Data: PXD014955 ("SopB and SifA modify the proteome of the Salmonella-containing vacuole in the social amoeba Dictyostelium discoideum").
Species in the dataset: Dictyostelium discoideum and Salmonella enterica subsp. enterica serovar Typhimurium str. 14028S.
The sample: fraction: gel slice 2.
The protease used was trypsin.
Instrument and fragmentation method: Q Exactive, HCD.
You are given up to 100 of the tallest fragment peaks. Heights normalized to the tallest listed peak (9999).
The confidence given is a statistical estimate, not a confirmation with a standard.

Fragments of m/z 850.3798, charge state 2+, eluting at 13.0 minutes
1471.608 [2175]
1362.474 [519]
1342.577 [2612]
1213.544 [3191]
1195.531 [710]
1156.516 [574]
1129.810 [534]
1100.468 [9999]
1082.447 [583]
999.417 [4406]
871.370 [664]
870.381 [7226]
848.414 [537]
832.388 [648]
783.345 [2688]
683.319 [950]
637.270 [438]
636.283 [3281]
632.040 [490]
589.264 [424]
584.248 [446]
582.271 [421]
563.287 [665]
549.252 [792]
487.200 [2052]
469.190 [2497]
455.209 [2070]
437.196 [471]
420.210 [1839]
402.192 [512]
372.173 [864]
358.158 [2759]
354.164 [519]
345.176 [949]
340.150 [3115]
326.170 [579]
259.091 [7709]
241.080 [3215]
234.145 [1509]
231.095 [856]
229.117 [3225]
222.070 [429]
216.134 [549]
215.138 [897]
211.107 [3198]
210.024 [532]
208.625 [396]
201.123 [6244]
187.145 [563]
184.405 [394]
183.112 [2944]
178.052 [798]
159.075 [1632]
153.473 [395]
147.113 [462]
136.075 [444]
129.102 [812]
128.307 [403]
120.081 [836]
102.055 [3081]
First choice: EVEELTESFSEE[Carbamidomethyl]SK (65%); or EVEELTESFSE[Carbamidomethyl]ESK (5%)
Identified fragments, assuming the first: a1 at 102.055, immonium F at 120.081, y1-18 at 129.102, y1 at 147.113, LT-28 internal at 187.145, a2 at 201.123, b2-18 at 211.107, LT internal at 215.138, y2-18 at 216.134, b2 at 229.117, TE internal at 231.095, y2 at 234.145, EE-18 internal at 241.080, EE internal at 259.091, b3-18 at 340.150, EEL-18 internal at 354.164, b3 at 358.158, EEL internal at 372.173, y3-18 at 402.192, y3 at 420.210, b4-18 at 469.190, b4 at 487.200, y4 at 549.252, b5-18 at 582.271, y5 at 636.283, b6-18 at 683.319, y6 at 783.345, y7 at 870.381, y8 at 999.417, y9-18 at 1082.447, y9 at 1100.468, y10-18 at 1195.531, y10 at 1213.544, y11 at 1342.577, y12 at 1471.608